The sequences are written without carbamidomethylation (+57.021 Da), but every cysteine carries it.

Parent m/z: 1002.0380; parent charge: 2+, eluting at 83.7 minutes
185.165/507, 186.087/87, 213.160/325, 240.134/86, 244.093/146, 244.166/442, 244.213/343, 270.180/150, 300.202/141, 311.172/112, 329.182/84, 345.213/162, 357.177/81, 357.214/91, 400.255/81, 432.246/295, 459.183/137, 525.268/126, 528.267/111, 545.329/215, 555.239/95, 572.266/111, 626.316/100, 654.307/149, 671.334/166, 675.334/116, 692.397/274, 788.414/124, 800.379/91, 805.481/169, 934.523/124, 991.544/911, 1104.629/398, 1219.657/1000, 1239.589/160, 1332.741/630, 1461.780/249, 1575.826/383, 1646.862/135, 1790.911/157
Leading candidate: VLGSANEIDIGEIFISTPK (secure, 99%)
Mods: none; Error: -0.4 ppm; Intensity explained: 82%; Residues the ladder does not order: V1-L2, P18-K19
Marked peaks:
185.165/507 [a2], 186.087/87 [internal AN], 213.160/325 [b2], 240.134/86 [unknown], 244.093/146 [internal NE], 244.166/442 [y2], 244.213/343 [unknown], 270.180/150 [b3], 300.202/141 [unknown], 311.172/112 [unknown], 329.182/84 [internal LGSA], 345.213/162 [y3], 357.177/81 [internal NEI], 357.214/91 [b4], 400.255/81 [unknown], 432.246/295 [y4], 459.183/137 [unknown], 525.268/126 [b6-NH3], 528.267/111 [unknown], 545.329/215 [y5], 555.239/95 [unknown], 572.266/111 [unknown], 626.316/100 [unknown], 654.307/149 [b7-NH3], 671.334/166 [b7], 675.334/116 [unknown], 692.397/274 [y6], 788.414/124 [y14++], 800.379/91 [unknown], 805.481/169 [y7], 934.523/124 [y8], 991.544/911 [y9], 1104.629/398 [y10], 1219.657/1000 [y11], 1239.589/160 [unknown], 1332.741/630 [y12], 1461.780/249 [y13], 1575.826/383 [y14], 1646.862/135 [y15], 1790.911/157 [y17]

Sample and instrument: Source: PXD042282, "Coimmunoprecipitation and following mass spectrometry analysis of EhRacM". Derived from Entamoeba histolytica HM-1:IMSS. Conditions of this sample: strain: HM-1:IMSS; material: trophozoites; genotype: empty vector (pEhEx-HA mock); treatment: DSP crosslinking; medium: BIS medium; extract: anti-HA co-immunoprecipitation eluate. The enzyme used for digestion was trypsin. The mass spectrometer used for acquisition was Orbitrap Fusion Lumos.